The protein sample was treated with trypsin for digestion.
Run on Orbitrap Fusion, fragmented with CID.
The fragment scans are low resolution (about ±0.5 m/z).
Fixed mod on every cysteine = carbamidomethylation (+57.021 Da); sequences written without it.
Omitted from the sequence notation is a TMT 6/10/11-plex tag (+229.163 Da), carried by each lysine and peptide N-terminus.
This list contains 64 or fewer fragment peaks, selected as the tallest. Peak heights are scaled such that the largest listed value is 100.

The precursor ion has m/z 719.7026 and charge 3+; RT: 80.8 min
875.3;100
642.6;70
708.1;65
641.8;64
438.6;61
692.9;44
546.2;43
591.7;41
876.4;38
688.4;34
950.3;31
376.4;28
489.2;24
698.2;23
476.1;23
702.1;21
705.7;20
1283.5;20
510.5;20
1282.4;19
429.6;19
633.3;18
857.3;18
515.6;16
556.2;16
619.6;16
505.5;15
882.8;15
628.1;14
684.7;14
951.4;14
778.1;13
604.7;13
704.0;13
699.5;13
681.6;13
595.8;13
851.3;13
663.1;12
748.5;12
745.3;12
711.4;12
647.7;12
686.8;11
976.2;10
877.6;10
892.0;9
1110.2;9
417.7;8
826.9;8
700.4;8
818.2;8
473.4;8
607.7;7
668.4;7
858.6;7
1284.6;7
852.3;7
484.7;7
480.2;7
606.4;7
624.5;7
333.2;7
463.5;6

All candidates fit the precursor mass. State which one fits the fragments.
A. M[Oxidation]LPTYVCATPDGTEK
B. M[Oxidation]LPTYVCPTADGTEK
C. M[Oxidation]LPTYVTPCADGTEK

Choose A, M[Oxidation]LPTYVCATPDGTEK. Tally of matched b and y ions: 15 for A, 11 for B and 9 for C.

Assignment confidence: 99%
Labelled peaks: {"606.4": "y3+", "663.1": "y4+", "778.1": "y5+", "875.3": "y6+", "438.6": "y6++", "976.2": "y7+", "489.2": "y7++", "604.7": "y9++", "688.4": "b4+", "851.3": "b5+", "950.3": "b6+", "556.2": "b7++", "591.7": "b8++", "1282.4": "b9+", "641.8": "b9++", "826.9": "b13++", "857.3": "y6-H2O+", "852.3": "b5+ isotope", "876.4": "y6+ isotope", "951.4": "b6+ isotope"}